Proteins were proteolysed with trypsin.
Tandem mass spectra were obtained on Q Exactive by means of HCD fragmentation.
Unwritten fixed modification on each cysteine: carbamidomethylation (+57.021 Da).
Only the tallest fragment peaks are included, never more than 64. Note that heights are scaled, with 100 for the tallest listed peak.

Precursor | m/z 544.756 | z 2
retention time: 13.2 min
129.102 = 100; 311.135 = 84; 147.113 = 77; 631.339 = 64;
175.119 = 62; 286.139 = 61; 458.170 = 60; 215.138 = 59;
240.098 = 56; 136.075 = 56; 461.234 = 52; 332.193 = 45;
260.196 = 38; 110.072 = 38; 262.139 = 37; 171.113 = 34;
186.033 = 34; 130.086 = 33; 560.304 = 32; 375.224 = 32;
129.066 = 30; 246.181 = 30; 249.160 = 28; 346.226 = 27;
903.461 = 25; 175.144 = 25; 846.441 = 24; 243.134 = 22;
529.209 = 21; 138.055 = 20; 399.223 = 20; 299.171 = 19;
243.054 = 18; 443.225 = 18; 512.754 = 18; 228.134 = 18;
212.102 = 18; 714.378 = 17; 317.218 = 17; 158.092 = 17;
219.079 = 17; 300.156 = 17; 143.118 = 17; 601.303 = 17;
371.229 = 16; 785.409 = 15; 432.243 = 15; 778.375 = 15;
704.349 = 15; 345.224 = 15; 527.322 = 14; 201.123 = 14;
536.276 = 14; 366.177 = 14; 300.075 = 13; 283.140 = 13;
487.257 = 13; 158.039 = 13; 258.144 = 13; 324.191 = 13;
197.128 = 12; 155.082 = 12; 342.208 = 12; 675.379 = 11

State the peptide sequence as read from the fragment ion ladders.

The precursor m/z of 544.756 at charge 2+ translates to a neutral mass of 1087.497 Da.

Beginning at water plus a proton (19.018), read the y ions from the C-terminus:
y1 147.113: +128.095 = K
y3 332.193: +185.080 = a gap (could be A + N, or G + Q, in either order)
y4 461.234: +129.041 = E
y5 560.304: +99.070 = V
y6 631.339: +71.035 = A
y7 778.375: +147.036 = M(+15.99)
Delta mass, final y ion to intact peptide (MH+): 310.13 = a gap (could be F + Y, in either order)

b-ion series, N-terminus onward, starting at 1.007 (a proton):
b? 240.098: +239.091 = unidentified residues
b? 311.135: +71.037 = A
b? 458.170: +147.035 = M(+15.99)
b? 529.209: +71.039 = A

What the steps support is <gap 239.091>AM[Oxidation]AVE<gap 185.080>K; they leave the rest open.

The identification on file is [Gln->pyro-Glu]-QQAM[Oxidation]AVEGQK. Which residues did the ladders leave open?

The gap of 239.091 is [Gln->pyro-Glu]-QQ, calculated 239.091.
The gap of 185.080 is GQ, calculated 185.080.
Calculated mass 1087.497 Da; observed 1087.497 Da.

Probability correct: 99%
Fragment assignments:
| m/z | ion |
|---|---|
| 129.102 | y1-H2O+ |
| 130.086 | y1-NH3+ |
| 147.113 | y1+ |
| 212.102 | a2+ |
| 240.098 | b2+ |
| 258.144 | y2-NH3+ |
| 283.140 | a3+ |
| 286.139 | internal VEG |
| 300.156 | internal AVE |
| 311.135 | b3+ |
| 332.193 | y3+ |
| 443.225 | y4-H2O+ |
| 458.170 | b4+ |
| 461.234 | y4+ |
| 512.754 | parent-CH4SO++ |
| 529.209 | b5+ |
| 560.304 | y5+ |
| 631.339 | y6+ |
| 714.378 | y7-CH4SO+ |
| 778.375 | y7+ |
| 785.409 | y8-CH4SO+ |